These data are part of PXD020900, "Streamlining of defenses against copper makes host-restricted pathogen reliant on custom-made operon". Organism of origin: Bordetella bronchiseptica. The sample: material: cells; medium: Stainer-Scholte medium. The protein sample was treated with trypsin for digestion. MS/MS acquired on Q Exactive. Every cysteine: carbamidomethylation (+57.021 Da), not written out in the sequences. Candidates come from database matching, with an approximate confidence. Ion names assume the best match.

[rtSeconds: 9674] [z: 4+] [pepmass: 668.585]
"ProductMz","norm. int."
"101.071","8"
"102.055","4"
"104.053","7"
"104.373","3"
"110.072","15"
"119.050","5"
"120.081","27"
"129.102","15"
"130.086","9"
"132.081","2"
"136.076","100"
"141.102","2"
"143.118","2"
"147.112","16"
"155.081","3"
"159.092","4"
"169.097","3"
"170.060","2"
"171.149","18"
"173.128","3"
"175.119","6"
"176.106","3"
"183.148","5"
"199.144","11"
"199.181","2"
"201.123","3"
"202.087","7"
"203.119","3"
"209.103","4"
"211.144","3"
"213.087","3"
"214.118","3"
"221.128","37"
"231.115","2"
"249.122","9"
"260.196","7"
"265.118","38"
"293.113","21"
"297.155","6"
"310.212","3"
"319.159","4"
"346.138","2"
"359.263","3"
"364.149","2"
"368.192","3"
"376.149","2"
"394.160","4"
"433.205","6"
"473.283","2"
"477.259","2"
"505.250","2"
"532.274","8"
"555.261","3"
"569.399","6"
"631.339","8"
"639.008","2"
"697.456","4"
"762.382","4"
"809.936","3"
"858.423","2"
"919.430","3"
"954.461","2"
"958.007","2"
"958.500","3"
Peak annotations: 147.112 (y1), 260.196 (y2), 359.263 (y3), 569.399 (y5), 697.456 (y7), 809.936 (y15^2), 958.007 (y18^2), 639.008 (y18^3), 293.113 (b2), 394.160 (b3), 129.102 (y1-H2O), 130.086 (y1-NH3), 473.283 (y9-NH3^2), 376.149 (b3-H2O), 265.118 (a2), 141.102 (internal-PA-CO), 169.097 (internal-PA), 183.148 (internal-PI-CO), 209.103 (internal-AH), 211.144 (internal-PI), 213.087 (internal-DP), 221.128 (internal-TF-CO), 249.122 (internal-TF), 297.155 (internal-PAQ), 310.212 (internal-PIV), 368.192 (internal-PAQA), 505.250 (internal-PAQAH), 101.071 (Q immonium), 102.055 (E immonium), 110.072 (H immonium), 120.081 (F immonium), 136.076 (Y immonium)
Call: YETFTDPAQAHAYVDQHGAPIVIK - good
Formula: C122H179N31O37; Matched intensity: 72%; Bonds covered: 9 of 23; From protein: Phosphoribosylamine--glycine ligase (purD, A0ABR4RDM4); Precursor neutral mass: 2670.311 Da
Looks chimeric with: FDTAHGKFPGTVTVDGDYMVVNGDK [z=4] - 319.159 (y3), 364.149 (b3), 433.205 (y4), 532.274 (y5), 631.339 (y6), 762.382 (y7)